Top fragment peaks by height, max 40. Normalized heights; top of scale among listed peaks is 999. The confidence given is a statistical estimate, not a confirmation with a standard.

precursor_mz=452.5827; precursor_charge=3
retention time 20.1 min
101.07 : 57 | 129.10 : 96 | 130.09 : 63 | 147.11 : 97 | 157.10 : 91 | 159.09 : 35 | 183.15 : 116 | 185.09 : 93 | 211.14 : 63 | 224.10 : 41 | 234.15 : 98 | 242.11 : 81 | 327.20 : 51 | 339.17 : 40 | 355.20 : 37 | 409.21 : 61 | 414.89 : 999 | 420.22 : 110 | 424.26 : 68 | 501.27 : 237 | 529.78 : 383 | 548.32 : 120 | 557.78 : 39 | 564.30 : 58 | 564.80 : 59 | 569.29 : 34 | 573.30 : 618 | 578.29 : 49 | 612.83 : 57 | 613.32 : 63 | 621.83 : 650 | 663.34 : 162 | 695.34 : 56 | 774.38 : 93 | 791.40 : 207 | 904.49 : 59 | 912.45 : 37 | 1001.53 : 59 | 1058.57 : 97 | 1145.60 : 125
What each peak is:
414.89	y_11(3+)
621.83	y_11(2+)
573.30	y_10(2+)
529.78	y_9(2+)
501.27	y_8(2+)
791.40	y_6
663.34	y_5
1145.60	y_10
548.32	y_4
183.15	a_2
420.22	y_3
234.15	y_2
147.11	y_1
1058.57	y_9
129.10	y_1-H2O
185.09	int PS
774.38	y_6-NH3
157.10	int PS-CO
242.11	int PSG
211.14	b_2
130.09	y_1-NH3
564.80	y_10-H2O(2+) M+1
904.49	y_7
564.30	y_10-H2O(2+)
612.83	y_11-H2O(2+)
101.07	Q immonium
327.20	a_4
224.10	int PSG-H2O
339.17	int PSGP
355.20	b_4
159.09	W immonium
Candidate: IPSGPIQDKWSK (prob. 99%)
PTMs: none; Chemical formula: C62H98N16O18; Error: +1.3 ppm; Intensity explained: 92%; Backbone bonds with an ion: 11 of 11; Source protein: succinate dehydrogenase (Amuc_0985, B2UQS9); Position in protein: 15-26

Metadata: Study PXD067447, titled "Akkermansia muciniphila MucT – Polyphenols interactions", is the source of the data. organism=Akkermansia muciniphila ATCC BAA-835. Experimental condition: strain: MucT (ATCC BAA-835); material: cells; medium: basal medium; treatment: vehicle control; time: 12 h. Proteins were digested with trypsin. The mass spectrometer used was Orbitrap Exploris 480, with HCD as the fragmentation method.